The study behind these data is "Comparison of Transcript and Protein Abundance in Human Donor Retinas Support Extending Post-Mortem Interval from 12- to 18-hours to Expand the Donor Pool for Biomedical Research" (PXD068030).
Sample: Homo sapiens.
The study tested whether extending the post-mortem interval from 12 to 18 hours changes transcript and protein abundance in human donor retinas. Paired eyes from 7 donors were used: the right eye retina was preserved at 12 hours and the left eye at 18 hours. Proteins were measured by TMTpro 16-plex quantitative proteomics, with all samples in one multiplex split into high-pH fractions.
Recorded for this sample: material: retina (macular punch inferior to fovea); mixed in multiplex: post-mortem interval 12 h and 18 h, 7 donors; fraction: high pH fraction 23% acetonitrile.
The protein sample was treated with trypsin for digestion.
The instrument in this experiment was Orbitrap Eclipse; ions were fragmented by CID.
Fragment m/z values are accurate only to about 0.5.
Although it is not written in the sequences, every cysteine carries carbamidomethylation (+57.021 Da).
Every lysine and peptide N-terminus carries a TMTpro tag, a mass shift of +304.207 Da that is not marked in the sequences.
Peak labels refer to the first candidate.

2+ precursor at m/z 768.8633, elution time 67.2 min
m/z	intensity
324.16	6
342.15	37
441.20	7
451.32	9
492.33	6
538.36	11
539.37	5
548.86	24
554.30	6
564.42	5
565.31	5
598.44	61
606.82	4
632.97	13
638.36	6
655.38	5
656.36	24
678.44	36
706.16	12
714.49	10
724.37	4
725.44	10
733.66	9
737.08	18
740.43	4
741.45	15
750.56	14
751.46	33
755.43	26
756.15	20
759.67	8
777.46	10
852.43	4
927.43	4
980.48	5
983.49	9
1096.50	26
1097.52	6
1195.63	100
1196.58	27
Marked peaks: 342.15 (y2 +CY), 441.20 (y3 +V), 554.30 (y4 +L), 564.42 (b3 +STA), 724.37 (b4 +C), 852.43 (b5 +Q), 983.49 (b6 +M), 1096.50 (b7 +L), 1195.63 (b8 +V), 324.16 (y2-H2O), 759.67 (precursor-H2O++), 1097.52 (b7 iso1), 1196.58 (b8 iso1)
Peptide call: STACQMLVCY, 0.99
PTMs: only the fixed ones; Elemental formula: C58[13C]7H106N14[15N]2O20S3; Precursor mass error: +0.9 ppm; Matched intensity: 38%; Bond coverage: 6 of 9; Measured neutral mass: 1535.712 Da